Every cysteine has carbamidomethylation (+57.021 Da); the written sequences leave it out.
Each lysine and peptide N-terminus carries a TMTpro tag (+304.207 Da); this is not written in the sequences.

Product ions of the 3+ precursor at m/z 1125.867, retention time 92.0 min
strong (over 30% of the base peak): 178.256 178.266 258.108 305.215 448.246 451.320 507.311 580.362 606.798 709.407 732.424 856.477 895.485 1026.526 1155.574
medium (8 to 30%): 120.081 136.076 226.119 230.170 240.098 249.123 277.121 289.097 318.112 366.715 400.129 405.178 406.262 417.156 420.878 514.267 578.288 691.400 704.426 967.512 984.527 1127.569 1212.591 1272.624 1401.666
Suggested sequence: TTPQYMEGMEQVFEQCQQFEEK
Conf.: 99%
Modifications: only the fixed ones
Monoisotopic mass: 3374.5754 Da
Explained intensity: 74%
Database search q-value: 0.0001
Organism: Mus musculus
Measured neutral mass: 3374.579 Da
Residues whose order the peaks leave open: P3-Q4, M9-Q15, C16-Q17
Annotated peaks: 120.081 = imm. F | 136.076 = imm. Y | 226.119 = int. PQ | 240.098 = int. EQ-H2O | 249.123 = int. FE-CO | 258.108 = int. EQ | 277.121 = int. FE | 289.097 = int. QC | 305.215 = intact tag | 318.112 = int. MEG | 405.178 = int. FEQ | 406.262 = b1 | 417.156 = int. QCQ | 451.320 = y1 | 507.311 = b2 | 580.362 = y2 | 691.400 = y3-H2O | 704.426 = a4 | 709.407 = y3 | 732.424 = b4 | 856.477 = y4 | 895.485 = b5 | 967.512 = y5-NH3 | 984.527 = y5 | 1026.526 = b6 | 1127.569 = a7 | 1155.574 = b7 | 1212.591 = b8 | 1272.624 = y7

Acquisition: In terms of species, the sample is from Mus musculus. The sample: material: heart. The protease here was trypsin. These are HCD spectra acquired on Orbitrap Fusion Lumos.